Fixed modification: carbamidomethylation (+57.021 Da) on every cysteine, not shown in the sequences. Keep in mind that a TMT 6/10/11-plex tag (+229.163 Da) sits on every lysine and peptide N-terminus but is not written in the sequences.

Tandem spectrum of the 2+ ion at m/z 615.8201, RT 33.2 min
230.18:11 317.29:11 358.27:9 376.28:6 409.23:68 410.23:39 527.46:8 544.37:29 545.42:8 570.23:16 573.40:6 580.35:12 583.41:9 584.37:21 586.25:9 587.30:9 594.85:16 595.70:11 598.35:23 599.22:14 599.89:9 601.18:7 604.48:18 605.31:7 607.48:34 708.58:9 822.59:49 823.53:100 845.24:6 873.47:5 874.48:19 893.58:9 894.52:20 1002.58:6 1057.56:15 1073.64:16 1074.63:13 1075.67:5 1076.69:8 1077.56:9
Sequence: QSVYDAYR
Certainty: strong
Other contenders: n/a
Mods: only the fixed ones; Formula: C52[13C]4H84N13[15N]O17; Mass error: +1.1 ppm; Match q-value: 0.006; From protein: DNA-binding protein RFX5 (RFX5, P48382); Order taken from the database: S2-V3, Y4-D5, Y7-R8
Peaks accounted for: 409.23: y3; 873.47: y7; 358.27: b1; 544.37: b3; 822.59: b5; 893.58: b6; 527.46: b3-NH3; 545.42: b3 M+1

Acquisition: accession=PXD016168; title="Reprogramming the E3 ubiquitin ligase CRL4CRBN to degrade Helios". The sample is from Homo sapiens. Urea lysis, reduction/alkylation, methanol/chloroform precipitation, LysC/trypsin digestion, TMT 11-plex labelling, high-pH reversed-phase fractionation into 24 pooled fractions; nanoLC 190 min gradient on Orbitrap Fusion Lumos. Sample details: run type: fraction series; strain: Jurkat; material: cells; health: T-cell acute lymphoblastic leukemia cell line; time: 4 hours; tmt channels: vehicle (DMSO) x3, ALV1 1 µM, ALV2 1 µM; fraction: 21. Digest: trypsin. MS2 spectra: CID, acquired on Orbitrap Fusion Lumos. Fragment tolerance: 0.5 m/z.